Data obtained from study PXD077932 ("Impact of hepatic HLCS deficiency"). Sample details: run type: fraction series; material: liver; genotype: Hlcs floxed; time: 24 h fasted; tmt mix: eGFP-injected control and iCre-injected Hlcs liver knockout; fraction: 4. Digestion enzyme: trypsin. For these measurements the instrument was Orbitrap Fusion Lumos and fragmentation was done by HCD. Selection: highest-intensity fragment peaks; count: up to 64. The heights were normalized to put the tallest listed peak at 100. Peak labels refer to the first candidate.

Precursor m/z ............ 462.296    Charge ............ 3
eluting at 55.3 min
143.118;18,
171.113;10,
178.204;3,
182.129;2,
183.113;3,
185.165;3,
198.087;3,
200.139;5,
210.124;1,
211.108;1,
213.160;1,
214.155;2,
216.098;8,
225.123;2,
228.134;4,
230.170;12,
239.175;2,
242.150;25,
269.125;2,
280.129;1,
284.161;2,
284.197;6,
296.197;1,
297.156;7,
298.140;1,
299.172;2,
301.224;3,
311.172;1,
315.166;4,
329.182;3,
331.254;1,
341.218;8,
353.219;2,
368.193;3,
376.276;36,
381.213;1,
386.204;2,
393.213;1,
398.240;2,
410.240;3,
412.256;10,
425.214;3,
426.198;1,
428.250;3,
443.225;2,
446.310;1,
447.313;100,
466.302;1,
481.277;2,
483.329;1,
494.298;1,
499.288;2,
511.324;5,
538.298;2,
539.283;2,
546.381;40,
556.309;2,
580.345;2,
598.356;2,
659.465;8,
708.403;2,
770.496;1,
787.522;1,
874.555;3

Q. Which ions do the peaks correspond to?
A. 376.276 y1 +K(+229.16) | 447.313 y2 +A | 546.381 y3 +V | 659.465 y4 +I | 787.522 y5 +Q | 874.555 y6 +S | 171.113 b2 +AV | 284.197 b3 +I | 412.256 b4 +Q | 511.324 b5 +V | 598.356 b6 +S | 770.496 y5-17 | 494.298 b5-17 | 580.345 b6-18 | 708.403 b7-18 | 143.118 a2 | 483.329 a5 | 185.165 internal VI-28 | 198.087 internal SQ-18 | 200.139 internal QV-28 | 213.160 internal VI | 214.155 internal IQ-28 | 216.098 internal SQ | 228.134 internal QV | 242.150 internal IQ | 297.156 internal QVS-18 | 311.172 internal SQI-18 | 315.166 internal QVS | 329.182 internal SQI | 341.218 internal VIQ | 428.250 internal IQVS | 443.225 internal QVSQ | 230.170 whole tag

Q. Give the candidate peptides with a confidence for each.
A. AVIQVSQIVAK(+229.16)
Probability: 0.99
Alternatives: none found

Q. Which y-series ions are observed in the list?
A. y1, y2, y3, y4, y5 and y6.

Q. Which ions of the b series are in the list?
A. b2, b3, b4, b5 and b6.

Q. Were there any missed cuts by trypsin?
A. There are none.

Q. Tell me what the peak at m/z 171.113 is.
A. The peak at m/z 171.113 belongs to b2, i.e. the first 2 residues (AV), charge 1+.